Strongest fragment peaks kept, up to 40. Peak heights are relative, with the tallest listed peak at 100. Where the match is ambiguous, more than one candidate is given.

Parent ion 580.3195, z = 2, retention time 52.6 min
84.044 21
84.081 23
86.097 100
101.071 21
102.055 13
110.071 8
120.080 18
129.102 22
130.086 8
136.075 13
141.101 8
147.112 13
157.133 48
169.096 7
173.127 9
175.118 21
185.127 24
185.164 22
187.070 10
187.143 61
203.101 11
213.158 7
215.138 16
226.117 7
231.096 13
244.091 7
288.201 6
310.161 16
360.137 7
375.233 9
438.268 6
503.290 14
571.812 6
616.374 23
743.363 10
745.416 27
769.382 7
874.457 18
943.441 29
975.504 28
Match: ALTEEIQTVR (confidence 99%)
Molecular formula: C49H86N14O18; Monoisotopic mass: 1158.6245 Da; Precursor mass error: -0.0 ppm; Share of listed intensity explained: 65%; Bonds covered: 7 of 9; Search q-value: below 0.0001; Protein: Golgin B1 (golgb1, A0A671VXN4); Residues: 1293-1302; Taxon: Sparus aurata; Observed mass: 1158.624 Da; Residues the ladder does not order: A1-L2, T8-V9
Explained peaks:
- 84.044: immonium E-H2O
- 86.097: immonium L/I
- 101.071: immonium Q
- 102.055: immonium E
- 157.133: a2
- 175.118: y1
- 185.127: b2
- 187.143: int LT-CO
- 203.101: int TE-CO
- 215.138: int LT
- 231.096: int TE
- 360.137: int TEE
- 375.233: y3
- 503.290: y4
- 616.374: y5
- 745.416: y6
- 874.457: y7
- 975.504: y8

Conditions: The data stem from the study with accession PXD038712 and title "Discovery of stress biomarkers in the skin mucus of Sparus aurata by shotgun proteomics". This one is from Sparus aurata. Recorded for this sample: material: skin mucus; treatment: repeated net-handling. Enzyme used for proteolysis: trypsin. Mass spectrometer used: Q Exactive.